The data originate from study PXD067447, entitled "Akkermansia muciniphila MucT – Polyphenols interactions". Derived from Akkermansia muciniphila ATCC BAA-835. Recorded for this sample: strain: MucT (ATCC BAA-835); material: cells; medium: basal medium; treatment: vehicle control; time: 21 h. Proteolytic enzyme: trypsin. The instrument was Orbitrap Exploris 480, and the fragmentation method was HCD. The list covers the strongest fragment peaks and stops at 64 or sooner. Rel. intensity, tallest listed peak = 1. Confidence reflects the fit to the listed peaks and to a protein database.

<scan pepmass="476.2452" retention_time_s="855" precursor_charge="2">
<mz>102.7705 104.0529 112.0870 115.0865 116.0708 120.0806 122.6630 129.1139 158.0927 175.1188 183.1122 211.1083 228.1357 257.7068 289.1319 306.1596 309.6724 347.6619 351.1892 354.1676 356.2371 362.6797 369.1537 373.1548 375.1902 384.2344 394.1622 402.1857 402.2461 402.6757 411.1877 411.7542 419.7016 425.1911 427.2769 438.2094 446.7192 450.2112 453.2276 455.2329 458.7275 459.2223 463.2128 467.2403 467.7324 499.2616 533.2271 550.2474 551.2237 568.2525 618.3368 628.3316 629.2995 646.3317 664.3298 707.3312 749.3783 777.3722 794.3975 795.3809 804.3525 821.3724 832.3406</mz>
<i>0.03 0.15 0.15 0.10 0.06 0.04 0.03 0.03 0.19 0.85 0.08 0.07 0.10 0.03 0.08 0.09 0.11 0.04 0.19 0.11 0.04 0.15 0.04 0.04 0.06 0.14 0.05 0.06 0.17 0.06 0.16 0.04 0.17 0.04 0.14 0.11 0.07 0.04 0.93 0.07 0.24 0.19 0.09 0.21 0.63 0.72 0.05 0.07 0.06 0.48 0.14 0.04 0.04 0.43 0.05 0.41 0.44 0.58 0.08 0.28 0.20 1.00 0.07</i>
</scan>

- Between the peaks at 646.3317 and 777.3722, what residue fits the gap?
  Gap: 131.0405 | Match: methionine (M) | Residue mass: 131.0405

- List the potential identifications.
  {"LNRDFMR": "near certain, 99%"}

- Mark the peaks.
  175.1188 y(1); 306.1596 y(2); 453.2276 y(3); 568.2525 y(4); 362.6797 y(5)++; 419.7016 y(6)++; 228.1357 b(2); 384.2344 b(3); 499.2616 b(4); 646.3317 b(5); 777.3722 b(6); 158.0927 y(1)-NH3; 289.1319 y(2)-NH3; 550.2474 y(4)-H2O; 551.2237 y(4)-NH3; 707.3312 y(5)-NH3; 354.1676 y(5)-NH3++; 821.3724 y(6)-NH3; 411.1877 y(6)-NH3++; 211.1083 b(2)-NH3; 629.2995 b(5)-NH3; 356.2371 a(3); 618.3368 a(5); 749.3783 a(6); 467.2403 p-H2O++; 467.7324 p-NH3++; 104.0529 imm(M); 112.0870 imm(R-NH3); 120.0806 imm(F); 129.1139 imm(R)